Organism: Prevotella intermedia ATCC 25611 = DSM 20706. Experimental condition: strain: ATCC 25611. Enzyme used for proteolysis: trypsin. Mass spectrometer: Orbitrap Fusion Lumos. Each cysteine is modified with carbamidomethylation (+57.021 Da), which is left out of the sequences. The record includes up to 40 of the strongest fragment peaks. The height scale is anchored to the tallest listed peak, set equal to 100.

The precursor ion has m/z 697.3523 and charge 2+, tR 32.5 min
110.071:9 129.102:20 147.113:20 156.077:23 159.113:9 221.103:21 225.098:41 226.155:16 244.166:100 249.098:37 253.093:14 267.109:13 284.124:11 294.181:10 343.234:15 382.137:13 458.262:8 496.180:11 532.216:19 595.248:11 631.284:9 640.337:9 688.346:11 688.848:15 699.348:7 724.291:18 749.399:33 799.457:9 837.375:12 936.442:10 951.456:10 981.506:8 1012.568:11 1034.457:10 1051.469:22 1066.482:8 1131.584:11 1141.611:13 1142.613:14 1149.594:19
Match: N[+0.9840]HENVELVDVPK (95%)
PTMs: deamidation on N1
Calculated mass: 1392.6885 Da
Mass error: +1.1 ppm
Cleavages seen: 10 of 11
Observed mass: 1392.690 Da
Stretches of unproven order: N1-H2
Peak labels: 147.113 y1+, 244.166 y2+, 343.234 y3+, 458.262 y4+, 799.457 y7+, 1012.568 y9+, 1141.611 y10+, 253.093 b2+, 382.137 b3+, 496.180 b4+, 595.248 b5+, 724.291 b6+, 837.375 b7+, 936.442 b8+, 1051.469 b9+, 129.102 y1-H2O+, 226.155 y2-H2O+, 225.098 a2+, 688.346 p-H2O++, 249.098 int HE-H2O, 267.109 int HE, 110.071 Imm-H, 688.848 p-H2O++ iso1, 1142.613 y10+ iso1